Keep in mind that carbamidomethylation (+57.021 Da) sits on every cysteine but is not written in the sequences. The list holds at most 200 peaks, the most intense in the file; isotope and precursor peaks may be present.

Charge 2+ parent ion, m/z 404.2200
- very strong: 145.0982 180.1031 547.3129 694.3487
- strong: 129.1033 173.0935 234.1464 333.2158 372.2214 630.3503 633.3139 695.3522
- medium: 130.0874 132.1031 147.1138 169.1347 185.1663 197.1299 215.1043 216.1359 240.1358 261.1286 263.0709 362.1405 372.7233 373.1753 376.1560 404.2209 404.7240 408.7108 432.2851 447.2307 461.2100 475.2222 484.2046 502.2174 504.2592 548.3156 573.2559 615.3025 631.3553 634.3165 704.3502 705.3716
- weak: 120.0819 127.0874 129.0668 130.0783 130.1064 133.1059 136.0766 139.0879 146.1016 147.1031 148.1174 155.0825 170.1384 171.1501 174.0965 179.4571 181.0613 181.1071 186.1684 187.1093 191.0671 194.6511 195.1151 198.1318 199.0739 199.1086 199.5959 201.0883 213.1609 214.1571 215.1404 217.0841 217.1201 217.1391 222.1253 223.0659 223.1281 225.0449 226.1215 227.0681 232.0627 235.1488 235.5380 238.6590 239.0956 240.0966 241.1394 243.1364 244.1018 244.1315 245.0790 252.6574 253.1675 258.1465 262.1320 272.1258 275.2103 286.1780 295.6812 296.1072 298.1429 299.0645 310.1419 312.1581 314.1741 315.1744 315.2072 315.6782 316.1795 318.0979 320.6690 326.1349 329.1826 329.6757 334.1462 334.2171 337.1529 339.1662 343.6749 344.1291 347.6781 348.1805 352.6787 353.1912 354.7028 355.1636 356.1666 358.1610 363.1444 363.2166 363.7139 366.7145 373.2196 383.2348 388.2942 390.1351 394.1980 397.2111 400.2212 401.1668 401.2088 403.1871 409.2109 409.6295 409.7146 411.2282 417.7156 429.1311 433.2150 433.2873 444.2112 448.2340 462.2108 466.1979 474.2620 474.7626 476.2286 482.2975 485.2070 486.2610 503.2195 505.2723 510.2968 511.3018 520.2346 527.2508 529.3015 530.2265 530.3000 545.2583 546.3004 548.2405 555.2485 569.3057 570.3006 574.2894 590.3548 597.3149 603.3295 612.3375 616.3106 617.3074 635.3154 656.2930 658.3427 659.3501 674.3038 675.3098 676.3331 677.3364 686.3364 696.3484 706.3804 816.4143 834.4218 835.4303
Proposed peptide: LM[Oxidation]DVVSK - 0.99
PTMs: oxidation on M2
Elemental formula: C34H62N8O12S
Intensity explained: 53%
Backbone bonds with an ion: 6 of 6
Protein: Chondroitin sulfate glucuronyltransferase (CHPF2, Q9P2E5)
Precursor neutral mass: 806.425 Da
Peak assignments: y1-H2O at 129.1033, y1-NH3 at 130.0874, y1-H2O iso1 at 130.1064, y1 at 147.1138, y1 iso1 at 148.1174, b2-CH4SO at 197.1299, b2-CH4SO iso1 at 198.1318, y2-H2O at 216.1359, y2-NH3 at 217.1201, y2-H2O iso1 at 217.1391, y2 at 234.1464, y2 iso1 at 235.1488, b2 at 261.1286, b2 iso1 at 262.1320, int(VVS) at 286.1780, b3-CH4SO at 312.1581, int(DVV) at 314.1741, int(DVV) iso1 at 315.1744, y3-H2O at 315.2072, y6-CH4SO++ at 315.6782, y6-CH4SO++ iso1 at 316.1795, y3 at 333.2158, y3 iso1 at 334.2171, y6-NH3++ at 339.1662, y6++ at 347.6781, y6++ iso1 at 348.1805, int(M[Oxidation]DV) at 362.1405, int(M[Oxidation]DV) iso1 at 363.1444, p-CH4SO++ at 372.2214, p-CH4SO++ iso1 at 372.7233, b3 at 376.1560, int(DVVS) at 401.2088, p++ at 404.2209, p++ iso1 at 404.7240, b4-CH4SO at 411.2282, y4 at 432.2851, y4 iso1 at 433.2873, a4 at 447.2307, a4 iso1 at 448.2340, int(M[Oxidation]DVV) at 461.2100, int(M[Oxidation]DVV) iso1 at 462.2108, b4 at 475.2222, b4 iso1 at 476.2286, b5-CH4SO at 510.2968, b5-CH4SO iso1 at 511.3018, y5-H2O at 529.3015, y5-H2O iso1 at 530.3000, a5 at 546.3004, y5 at 547.3129, y5 iso1 at 548.3156, b5 at 574.2894, y6-CH4SO at 630.3503, y6-CH4SO iso1 at 631.3553, y6-H2O at 676.3331, y6-H2O iso1 at 677.3364, y6 at 694.3487, y6 iso1 at 695.3522

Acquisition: The analysed material came from Homo sapiens. For digestion, trypsin was used. The technique used to fragment the peptides was HCD.